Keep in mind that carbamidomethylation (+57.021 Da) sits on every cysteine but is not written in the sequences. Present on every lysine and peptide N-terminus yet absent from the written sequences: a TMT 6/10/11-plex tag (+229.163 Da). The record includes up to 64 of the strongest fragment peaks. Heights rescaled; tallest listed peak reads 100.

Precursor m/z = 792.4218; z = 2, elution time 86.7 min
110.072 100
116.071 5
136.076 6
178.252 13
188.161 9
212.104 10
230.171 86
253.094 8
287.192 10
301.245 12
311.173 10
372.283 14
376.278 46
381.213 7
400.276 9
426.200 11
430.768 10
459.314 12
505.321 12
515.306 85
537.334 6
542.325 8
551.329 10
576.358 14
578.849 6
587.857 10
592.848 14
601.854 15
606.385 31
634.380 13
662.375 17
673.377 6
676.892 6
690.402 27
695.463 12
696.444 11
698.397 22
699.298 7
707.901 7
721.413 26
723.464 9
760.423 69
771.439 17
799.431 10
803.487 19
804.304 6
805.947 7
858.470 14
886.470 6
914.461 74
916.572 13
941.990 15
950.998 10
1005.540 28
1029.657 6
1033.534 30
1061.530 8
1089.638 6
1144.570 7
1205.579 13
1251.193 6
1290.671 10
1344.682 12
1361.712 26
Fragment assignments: 110.072: H immonium, 230.171: intact tag, 287.192: b1, 372.283: a2, 376.278: y1, 400.276: b2, 459.314: y2-CH4SO, 515.306: b3, 606.385: y3-CH4SO, 634.380: a4, 662.375: b4, 721.413: y4-CH4SO, 760.423: prec-CH4SO++, 771.439: a5, 799.431: b5, 858.470: y5-CH4SO, 886.470: a6, 914.461: b6, 1005.540: y6-CH4SO, 1033.534: a7, 1061.530: b7, 1144.570: b8-CH4SO
Suggested sequence: GLDFHDFM(+15.99)K, 0.99
Modifications: oxidation on M8 | Intensity explained: 61% | Bond coverage: 8 of 8 | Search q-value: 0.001 | Source protein: UDP-N-acetylmuramoylalanine--D-glutamate ligase (murD, B8FT58) | Taxon: Desulfitobacterium hafniense | Neutral mass: 1582.829 Da | Order not shown by the fragments: none

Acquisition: Sample species: Desulfitobacterium hafniense DCB-2. Conditions of this sample: strain: DCB-2; material: cells; extract: OFF-Gel peptide fraction; fraction: 05. The digesting enzyme was trypsin. Recorded with HCD fragmentation (instrument: Orbitrap Fusion Lumos).